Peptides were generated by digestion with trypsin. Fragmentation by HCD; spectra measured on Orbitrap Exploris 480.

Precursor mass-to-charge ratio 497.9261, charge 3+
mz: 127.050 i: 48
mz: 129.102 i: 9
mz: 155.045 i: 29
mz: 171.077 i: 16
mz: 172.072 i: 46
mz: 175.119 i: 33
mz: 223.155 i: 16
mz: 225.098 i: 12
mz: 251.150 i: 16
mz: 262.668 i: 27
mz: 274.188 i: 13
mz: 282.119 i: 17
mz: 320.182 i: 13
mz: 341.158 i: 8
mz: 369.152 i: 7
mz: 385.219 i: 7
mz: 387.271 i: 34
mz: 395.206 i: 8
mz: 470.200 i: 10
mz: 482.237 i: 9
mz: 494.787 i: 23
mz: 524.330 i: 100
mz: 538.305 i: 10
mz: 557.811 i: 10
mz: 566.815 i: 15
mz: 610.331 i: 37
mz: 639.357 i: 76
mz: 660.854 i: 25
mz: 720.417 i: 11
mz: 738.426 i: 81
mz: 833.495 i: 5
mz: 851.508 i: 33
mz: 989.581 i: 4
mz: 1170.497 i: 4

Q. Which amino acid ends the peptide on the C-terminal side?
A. Arginine (R).

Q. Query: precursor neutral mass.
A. Multiplying (m/z − 1.00728) by 3 gives a neutral mass of 1490.756 Da.

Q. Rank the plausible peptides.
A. GNTSGSHIVN[+0.9840]HLVR
Estimated confidence: 99%

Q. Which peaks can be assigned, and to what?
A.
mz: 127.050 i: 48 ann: none
mz: 129.102 i: 9 ann: none
mz: 155.045 i: 29 ann: b2-NH3
mz: 171.077 i: 16 ann: none
mz: 172.072 i: 46 ann: b2
mz: 175.119 i: 33 ann: y1
mz: 223.155 i: 16 ann: int(HI-CO)
mz: 225.098 i: 12 ann: int(SH)
mz: 251.150 i: 16 ann: int(HI)
mz: 262.668 i: 27 ann: y4++
mz: 274.188 i: 13 ann: y2
mz: 282.119 i: 17 ann: int(GSH)
mz: 320.182 i: 13 ann: y5++
mz: 341.158 i: 8 ann: none
mz: 369.152 i: 7 ann: int(SGSH)
mz: 385.219 i: 7 ann: none
mz: 387.271 i: 34 ann: y3
mz: 395.206 i: 8 ann: int(GSHI)
mz: 470.200 i: 10 ann: none
mz: 482.237 i: 9 ann: none
mz: 494.787 i: 23 ann: y8++
mz: 524.330 i: 100 ann: y4
mz: 538.305 i: 10 ann: y9++
mz: 557.811 i: 10 ann: y10-H2O++
mz: 566.815 i: 15 ann: y10++
mz: 610.331 i: 37 ann: y11++
mz: 639.357 i: 76 ann: y5
mz: 660.854 i: 25 ann: y12++
mz: 720.417 i: 11 ann: none
mz: 738.426 i: 81 ann: y6
mz: 833.495 i: 5 ann: none
mz: 851.508 i: 33 ann: y7
mz: 989.581 i: 4 ann: none
mz: 1170.497 i: 4 ann: none

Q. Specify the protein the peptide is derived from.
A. Regulator of nonsense transcripts 1 (UPF1, Q92900), residues 149 to 162.

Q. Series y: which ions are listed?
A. y1, y2, y3, y4, y5, y6, y7, y8, y9, y10, y11 and y12.